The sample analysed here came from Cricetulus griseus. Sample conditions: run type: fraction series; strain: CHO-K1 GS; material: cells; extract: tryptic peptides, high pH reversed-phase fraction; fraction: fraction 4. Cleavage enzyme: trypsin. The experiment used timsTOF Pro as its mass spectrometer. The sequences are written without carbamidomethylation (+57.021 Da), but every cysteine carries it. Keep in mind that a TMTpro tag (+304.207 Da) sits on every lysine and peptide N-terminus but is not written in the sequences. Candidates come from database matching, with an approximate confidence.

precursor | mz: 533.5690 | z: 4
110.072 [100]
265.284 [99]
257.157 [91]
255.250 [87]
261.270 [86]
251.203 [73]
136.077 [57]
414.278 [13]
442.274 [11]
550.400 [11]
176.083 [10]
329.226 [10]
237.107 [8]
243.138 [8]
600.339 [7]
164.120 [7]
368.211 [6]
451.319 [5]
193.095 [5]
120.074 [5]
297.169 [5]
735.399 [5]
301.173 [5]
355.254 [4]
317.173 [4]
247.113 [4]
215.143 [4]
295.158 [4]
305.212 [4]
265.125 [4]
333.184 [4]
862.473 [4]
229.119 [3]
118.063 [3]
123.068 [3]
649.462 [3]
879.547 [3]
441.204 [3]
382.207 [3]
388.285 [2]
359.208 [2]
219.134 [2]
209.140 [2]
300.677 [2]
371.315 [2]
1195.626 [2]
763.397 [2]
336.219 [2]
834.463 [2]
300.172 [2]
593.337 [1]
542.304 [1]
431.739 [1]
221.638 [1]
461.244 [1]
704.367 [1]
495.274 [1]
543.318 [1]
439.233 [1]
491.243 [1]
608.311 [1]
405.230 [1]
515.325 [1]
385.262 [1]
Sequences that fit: {"HTGYVIELQHVVK": "99%"}
Modifications: only the fixed ones
Precursor error: +1.0 ppm
Share of listed intensity explained: 27%
Order not fixed by the main ion series: I6-H10
Explained peaks: Imm-H (110.072); Imm-Y (136.077); b1^2+ (221.638); b3^2+ (300.677); whole tag (305.212); b4^2+ (382.207); a1 (414.278); b5^2+ (431.739); b1 (442.274); y1 (451.319); a2 (515.325); b2 (543.318); b3 (600.339); y3 (649.462); b4 (763.397); b5 (862.473)